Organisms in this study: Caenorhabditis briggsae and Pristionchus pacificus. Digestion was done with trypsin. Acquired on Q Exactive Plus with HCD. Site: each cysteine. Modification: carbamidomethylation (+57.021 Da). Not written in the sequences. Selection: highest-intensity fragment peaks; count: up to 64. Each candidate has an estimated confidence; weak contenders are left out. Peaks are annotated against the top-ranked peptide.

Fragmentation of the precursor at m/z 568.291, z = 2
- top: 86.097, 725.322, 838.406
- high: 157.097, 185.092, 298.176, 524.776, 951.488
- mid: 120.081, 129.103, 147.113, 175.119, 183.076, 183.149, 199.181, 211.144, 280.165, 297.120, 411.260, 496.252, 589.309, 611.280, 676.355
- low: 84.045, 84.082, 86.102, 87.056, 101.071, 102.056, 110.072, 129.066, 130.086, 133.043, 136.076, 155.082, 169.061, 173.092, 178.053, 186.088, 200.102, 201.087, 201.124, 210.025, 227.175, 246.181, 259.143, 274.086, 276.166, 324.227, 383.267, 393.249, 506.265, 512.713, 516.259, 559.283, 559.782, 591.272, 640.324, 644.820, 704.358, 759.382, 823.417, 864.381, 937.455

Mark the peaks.
y1 +R at 175.119, y2 +T at 276.166, y4 +GY at 496.252, y5 +D at 611.280, y6 +N at 725.322, y7 +L at 838.406, y8 +L at 951.488, y9^2 +P at 524.776, b2 +SP at 185.092, b3 +L at 298.176, b4 +L at 411.260, b6 +ND at 640.324, y2-17 at 259.143, y9-17^2 at 516.259, b3-18 at 280.165, b4-18 at 393.249, a2 at 157.097, a4 at 383.267, prec-18^2 at 559.283, prec-17^2 at 559.782, int(PL-28) at 183.149, int(LL-28) at 199.181, int(PL) at 211.144, int(LL) at 227.175, int(PLL) at 324.227, immonium L/I at 86.097, immonium N at 87.056, immonium Y at 136.076

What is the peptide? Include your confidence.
{"SPLLNDGYTR": "99%"}

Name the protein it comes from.
Amino acid transporter (WBGene00112299, A0A2A6D365, Pristionchus pacificus), residues 126 to 135.